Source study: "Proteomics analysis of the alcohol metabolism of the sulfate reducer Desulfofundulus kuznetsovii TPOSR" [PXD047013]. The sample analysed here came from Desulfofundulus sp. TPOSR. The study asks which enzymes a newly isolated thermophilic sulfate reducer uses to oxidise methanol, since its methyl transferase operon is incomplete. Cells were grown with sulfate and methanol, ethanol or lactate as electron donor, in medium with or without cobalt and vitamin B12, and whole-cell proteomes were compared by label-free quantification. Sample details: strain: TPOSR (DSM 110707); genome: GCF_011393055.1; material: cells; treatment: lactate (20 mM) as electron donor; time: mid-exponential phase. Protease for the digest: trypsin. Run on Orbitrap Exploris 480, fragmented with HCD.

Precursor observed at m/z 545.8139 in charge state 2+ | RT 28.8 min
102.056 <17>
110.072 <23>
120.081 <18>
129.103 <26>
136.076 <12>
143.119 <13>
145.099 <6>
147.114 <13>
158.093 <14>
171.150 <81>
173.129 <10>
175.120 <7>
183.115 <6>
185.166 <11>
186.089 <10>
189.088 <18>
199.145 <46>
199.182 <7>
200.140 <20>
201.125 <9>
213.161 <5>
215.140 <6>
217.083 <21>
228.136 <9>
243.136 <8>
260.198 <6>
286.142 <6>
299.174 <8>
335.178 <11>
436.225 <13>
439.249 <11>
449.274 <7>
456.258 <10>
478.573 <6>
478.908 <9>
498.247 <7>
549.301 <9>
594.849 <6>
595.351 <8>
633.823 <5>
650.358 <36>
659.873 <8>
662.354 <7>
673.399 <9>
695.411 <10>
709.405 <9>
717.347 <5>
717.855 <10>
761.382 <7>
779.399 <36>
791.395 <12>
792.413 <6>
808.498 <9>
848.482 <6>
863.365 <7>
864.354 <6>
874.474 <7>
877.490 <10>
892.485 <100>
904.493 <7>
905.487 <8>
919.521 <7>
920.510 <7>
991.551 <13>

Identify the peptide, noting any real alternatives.
VVLETLTGMK (almost certain)

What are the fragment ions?
y1 = 147.114 | y3 = 335.178 | y4 = 436.225 | y6 = 650.358 | y7 = 779.399 | y8 = 892.485 | y9 = 991.551 | b2 = 199.145 | y1-H2O = 129.103 | y8-H2O = 874.474 | a2 = 171.150 | VL-CO internal = 185.166 | VL internal = 213.161 | TL internal = 215.140 | LE internal = 243.136 | E immonium = 102.056

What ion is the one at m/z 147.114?
For m/z 147.114, the assignment is y1: the last residue (K), charge 1+.

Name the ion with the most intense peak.
That peak, m/z 892.485, is y8: the last 8 residues (LETLTGMK), charge 1+.

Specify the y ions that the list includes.
y1, y3, y4, y6, y7, y8 and y9.

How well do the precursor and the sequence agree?
The calculated value is m/z 545.8125, and the resulting error is +2.6 ppm.